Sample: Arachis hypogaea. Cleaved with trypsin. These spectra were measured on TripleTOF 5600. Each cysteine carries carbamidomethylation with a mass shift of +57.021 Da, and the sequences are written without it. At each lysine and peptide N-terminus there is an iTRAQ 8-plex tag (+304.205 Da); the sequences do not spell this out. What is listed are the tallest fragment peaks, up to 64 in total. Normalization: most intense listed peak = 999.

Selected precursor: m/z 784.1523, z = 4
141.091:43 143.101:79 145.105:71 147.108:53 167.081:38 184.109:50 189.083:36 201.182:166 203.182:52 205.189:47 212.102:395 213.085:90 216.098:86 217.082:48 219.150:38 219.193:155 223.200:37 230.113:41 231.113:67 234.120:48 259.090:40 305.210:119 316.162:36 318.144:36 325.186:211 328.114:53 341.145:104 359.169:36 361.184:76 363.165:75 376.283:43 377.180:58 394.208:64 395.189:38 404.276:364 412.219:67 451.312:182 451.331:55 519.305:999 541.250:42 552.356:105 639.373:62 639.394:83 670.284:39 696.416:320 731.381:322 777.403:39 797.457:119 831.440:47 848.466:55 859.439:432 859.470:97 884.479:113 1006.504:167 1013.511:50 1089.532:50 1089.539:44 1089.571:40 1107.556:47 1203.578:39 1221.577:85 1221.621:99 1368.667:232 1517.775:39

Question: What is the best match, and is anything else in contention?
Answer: VDPDQFTNFVIPNLSEESTGSTK
Confidence: 0.99

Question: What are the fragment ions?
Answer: b2 = 519.305, b5 = 859.439, internal-PN = 212.102, b1 = 404.276, b4 = 731.381, y4 = 696.416, b9 = 1368.667, internal-IPN = 325.186, y1 = 451.312, b6 = 1006.504, intact tag = 305.210, y5 = 797.457, y6 = 884.479, y2 = 552.356, internal-PDQ = 341.145, internal-DP = 213.085, internal-TN = 216.098, b8 = 1221.577, y3 = 639.394, internal-NFV = 361.184, internal-FTN = 363.165, internal-PNLS = 412.219, internal-QFT = 377.180, internal-DPD = 328.114, internal-PN-CO = 184.109, internal-SE = 217.082, a5 = 831.440, b7 = 1107.556, b7-H2O = 1089.539, a1 = 376.283, internal-EE = 259.090, b8-H2O = 1203.578, y12^2 = 777.403, internal-QFT-H2O = 359.169